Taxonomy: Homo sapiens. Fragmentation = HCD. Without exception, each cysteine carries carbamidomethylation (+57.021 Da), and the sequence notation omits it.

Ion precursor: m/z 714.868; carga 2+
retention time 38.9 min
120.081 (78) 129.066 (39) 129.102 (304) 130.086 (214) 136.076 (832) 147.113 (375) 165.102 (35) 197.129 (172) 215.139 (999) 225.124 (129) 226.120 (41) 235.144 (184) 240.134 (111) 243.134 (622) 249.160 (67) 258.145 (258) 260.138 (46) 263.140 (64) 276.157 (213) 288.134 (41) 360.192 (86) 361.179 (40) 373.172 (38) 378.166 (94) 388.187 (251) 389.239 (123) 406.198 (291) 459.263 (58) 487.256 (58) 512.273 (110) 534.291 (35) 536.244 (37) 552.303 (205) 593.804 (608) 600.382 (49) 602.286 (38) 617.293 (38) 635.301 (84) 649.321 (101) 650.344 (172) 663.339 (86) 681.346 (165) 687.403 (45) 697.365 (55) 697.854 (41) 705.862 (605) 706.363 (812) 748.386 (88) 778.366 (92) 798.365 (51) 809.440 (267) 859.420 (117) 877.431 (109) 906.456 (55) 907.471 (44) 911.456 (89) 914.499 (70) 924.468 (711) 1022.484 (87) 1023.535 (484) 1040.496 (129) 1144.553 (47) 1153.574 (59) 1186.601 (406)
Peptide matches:
* ELYVDKEYLEK, 0.99
PTMs: none
Share of listed intensity explained: 86%
Backbone bonds with an ion: 10 of 10
From protein: Outer dynein arm-docking complex subunit 4 (ODAD4, Q96NG3)
Protein positions: 193-203
Protein's organism: Homo sapiens
Fragment assignments: 129.102 y1-H2O, 130.086 y1-NH3, 136.076 imm Y, 147.113 y1, 215.139 a2, 225.124 b2-H2O, 235.144 internal YV-CO, 243.134 b2, 258.145 y2-H2O, 263.140 internal YV, 276.157 y2, 373.172 internal DKE, 378.166 internal YVD, 388.187 b3-H2O, 389.239 y3, 406.198 b3, 487.256 b4-H2O, 512.273 y8++, 534.291 y4-H2O, 552.303 y4, 593.804 y9++, 602.286 b5-H2O, 650.344 y10++, 663.339 y5-H2O, 681.346 y5, 705.862 prec-H2O++, 706.363 prec-H2O++ 13C, 748.386 b6, 809.440 y6, 859.420 b7-H2O, 877.431 b7, 906.456 y7-H2O, 924.468 y7, 1022.484 b8-H2O, 1023.535 y8, 1040.496 b8, 1153.574 b9, 1186.601 y9